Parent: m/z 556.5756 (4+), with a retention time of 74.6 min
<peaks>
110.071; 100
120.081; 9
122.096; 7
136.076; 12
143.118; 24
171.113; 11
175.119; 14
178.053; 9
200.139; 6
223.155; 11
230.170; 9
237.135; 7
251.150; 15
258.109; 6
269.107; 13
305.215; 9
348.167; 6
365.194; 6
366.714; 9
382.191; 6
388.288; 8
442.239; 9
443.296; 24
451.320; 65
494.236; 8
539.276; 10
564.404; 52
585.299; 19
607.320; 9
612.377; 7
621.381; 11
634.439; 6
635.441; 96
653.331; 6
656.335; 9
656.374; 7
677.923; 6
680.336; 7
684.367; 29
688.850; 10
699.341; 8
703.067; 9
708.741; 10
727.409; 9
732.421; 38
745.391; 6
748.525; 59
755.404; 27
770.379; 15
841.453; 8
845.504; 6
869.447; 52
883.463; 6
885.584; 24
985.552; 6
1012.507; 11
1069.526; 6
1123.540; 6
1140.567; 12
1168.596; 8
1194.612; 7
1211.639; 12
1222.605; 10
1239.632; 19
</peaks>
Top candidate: VADRLEANLEQVHLALK(tmtpro)
Est. probability: 0.99
Modified residues: a TMTpro tag on K17 | Molecular formula: C92[13C]7H168N26[15N]2O29 | Theoretical neutral mass: 2222.2708 Da | Precursor mass error: +1.1 ppm | Matched intensity: 69% | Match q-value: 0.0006 | Protein's organism: Mus musculus | Measured neutral mass: 2222.273 Da | Order not shown by the fragments: D3-R4, L5-E6, E10-Q11
Fragment assignments: 110.071 (immonium H), 143.118 (a2), 171.113 (b2), 223.155 (HL-CO internal), 237.135 (VH internal), 251.150 (HL internal), 258.109 (EQ internal), 305.215 (tag ion), 365.194 (QVH internal), 442.239 (b4), 443.296 (y5++), 451.320 (y1), 494.236 (EQVH internal), 564.404 (y2), 612.377 (y8-H2O++), 621.381 (y8++), 635.441 (y3), 656.374 (a6), 677.923 (y9++), 684.367 (b6), 708.741 (y16+++), 727.409 (a7), 748.525 (y4), 755.404 (b7), 841.453 (a8), 869.447 (b8), 885.584 (y5), 1211.639 (a11), 1222.605 (b11-NH3), 1239.632 (b11)

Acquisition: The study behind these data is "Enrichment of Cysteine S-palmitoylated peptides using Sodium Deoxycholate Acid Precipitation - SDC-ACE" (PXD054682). The study's record names Acyrthosiphon pisum and Mus musculus. Proteolysis was carried out with trypsin. The experiment used HCD for fragmentation.